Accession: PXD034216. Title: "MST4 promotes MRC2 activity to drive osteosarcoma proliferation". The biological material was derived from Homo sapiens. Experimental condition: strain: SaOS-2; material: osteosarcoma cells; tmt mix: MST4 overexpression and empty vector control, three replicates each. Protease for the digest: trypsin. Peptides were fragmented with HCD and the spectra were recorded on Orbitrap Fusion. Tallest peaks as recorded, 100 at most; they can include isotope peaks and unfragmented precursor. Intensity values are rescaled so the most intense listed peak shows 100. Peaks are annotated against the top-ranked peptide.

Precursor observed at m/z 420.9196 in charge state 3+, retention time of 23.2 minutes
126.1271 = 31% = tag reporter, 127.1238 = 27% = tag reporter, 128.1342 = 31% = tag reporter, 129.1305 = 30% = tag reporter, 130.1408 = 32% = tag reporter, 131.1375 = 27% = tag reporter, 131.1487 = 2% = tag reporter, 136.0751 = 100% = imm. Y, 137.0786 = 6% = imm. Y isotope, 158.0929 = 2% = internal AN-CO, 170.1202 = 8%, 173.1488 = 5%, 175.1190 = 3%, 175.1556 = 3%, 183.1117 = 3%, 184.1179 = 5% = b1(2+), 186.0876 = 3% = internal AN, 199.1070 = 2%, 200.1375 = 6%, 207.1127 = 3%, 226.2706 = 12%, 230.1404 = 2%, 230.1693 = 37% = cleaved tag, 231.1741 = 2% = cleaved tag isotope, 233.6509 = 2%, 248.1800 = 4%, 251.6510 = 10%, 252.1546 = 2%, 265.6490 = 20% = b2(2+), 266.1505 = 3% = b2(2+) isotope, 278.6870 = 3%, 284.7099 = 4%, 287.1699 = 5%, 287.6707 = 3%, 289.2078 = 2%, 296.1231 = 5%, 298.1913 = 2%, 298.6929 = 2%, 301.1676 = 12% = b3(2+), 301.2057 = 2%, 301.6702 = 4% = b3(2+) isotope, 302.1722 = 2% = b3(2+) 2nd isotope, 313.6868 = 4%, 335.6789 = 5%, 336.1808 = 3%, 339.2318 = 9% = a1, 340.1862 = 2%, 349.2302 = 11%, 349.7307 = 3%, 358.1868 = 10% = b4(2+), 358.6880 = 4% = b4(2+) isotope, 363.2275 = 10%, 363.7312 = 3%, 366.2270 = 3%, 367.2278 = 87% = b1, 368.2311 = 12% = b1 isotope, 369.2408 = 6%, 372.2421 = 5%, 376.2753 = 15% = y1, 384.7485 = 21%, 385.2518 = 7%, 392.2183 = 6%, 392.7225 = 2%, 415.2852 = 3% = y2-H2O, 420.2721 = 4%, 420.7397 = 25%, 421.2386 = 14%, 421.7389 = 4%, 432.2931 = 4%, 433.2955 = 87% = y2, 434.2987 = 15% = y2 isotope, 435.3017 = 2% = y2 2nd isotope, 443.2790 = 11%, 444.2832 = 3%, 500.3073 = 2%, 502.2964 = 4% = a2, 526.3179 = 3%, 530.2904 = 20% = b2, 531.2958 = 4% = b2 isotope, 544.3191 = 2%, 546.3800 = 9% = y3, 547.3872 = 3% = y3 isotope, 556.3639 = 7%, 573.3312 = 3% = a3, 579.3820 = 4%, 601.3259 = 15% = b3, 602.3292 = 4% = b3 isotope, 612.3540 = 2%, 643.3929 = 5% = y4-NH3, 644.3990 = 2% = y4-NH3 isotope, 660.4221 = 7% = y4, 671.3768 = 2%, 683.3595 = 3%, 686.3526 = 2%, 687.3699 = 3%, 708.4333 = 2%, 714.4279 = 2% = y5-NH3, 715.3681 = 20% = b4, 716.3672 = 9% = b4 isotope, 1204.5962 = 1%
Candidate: [TMT6plex]-HYANIGK[TMT6plex]
Estimated probability: 0.99
Modifications: a TMT 6/10/11-plex tag on the N-terminus and a TMT 6/10/11-plex tag on K7
Cleavages seen: 6 of 6
Organism: Homo sapiens
Residues the ladder does not order: none